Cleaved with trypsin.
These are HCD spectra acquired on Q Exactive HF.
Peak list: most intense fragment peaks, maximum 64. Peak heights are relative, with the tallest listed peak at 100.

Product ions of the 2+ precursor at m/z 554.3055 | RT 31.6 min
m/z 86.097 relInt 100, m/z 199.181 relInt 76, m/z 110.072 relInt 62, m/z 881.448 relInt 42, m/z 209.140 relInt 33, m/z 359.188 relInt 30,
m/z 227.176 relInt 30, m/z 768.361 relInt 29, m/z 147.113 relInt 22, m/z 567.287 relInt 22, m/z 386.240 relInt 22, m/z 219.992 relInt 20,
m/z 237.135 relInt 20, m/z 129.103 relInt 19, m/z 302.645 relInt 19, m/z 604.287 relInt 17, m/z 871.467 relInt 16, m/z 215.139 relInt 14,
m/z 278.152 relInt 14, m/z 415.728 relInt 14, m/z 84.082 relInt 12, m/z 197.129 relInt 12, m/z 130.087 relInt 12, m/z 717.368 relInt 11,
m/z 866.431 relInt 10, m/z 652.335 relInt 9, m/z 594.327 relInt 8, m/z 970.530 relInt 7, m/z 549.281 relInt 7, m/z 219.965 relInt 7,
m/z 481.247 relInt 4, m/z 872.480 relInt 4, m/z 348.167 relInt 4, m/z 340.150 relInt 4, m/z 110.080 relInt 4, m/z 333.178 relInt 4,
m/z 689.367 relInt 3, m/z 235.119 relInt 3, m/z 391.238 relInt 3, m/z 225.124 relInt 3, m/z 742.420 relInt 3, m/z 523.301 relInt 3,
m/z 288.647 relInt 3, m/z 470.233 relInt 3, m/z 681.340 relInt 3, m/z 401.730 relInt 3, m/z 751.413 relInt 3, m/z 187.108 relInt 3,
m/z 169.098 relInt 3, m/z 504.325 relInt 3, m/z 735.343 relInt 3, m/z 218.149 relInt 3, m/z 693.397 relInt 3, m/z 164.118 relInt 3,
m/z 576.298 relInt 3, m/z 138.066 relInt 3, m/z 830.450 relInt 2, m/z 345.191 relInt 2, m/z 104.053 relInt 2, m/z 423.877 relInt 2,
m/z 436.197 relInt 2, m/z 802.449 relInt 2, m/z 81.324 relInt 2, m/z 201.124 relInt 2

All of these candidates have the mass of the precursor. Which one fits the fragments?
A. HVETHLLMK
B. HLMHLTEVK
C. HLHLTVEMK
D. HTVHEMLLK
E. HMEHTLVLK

It is A, HVETHLLMK. Tally of matched b and y ions: 15 for A, 3 for B, 6 for C, 6 for D and 3 for E.

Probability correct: 0.99
Marked peaks:
84.082 → imm K-NH3
86.097 → imm L/I
104.053 → imm M
110.072 → imm H
129.103 → y1-H2O
130.087 → y1-NH3
147.113 → y1
209.140 → a2
237.135 → b2
278.152 → y2
302.645 → b5^2
348.167 → b3-H2O
359.188 → b6^2
391.238 → y3
415.728 → b7^2
481.247 → b8^2
504.325 → y4
604.287 → b5
689.367 → a6
717.368 → b6
742.420 → y6
830.450 → b7
871.467 → y7
970.530 → y8
Apparently also in the isolation window: LIISNPHGEK, 2+, precursor 554.31. Ions: b2 227.176, y3 333.178, y4 470.233, y5 567.287, y7 768.361, y8 881.448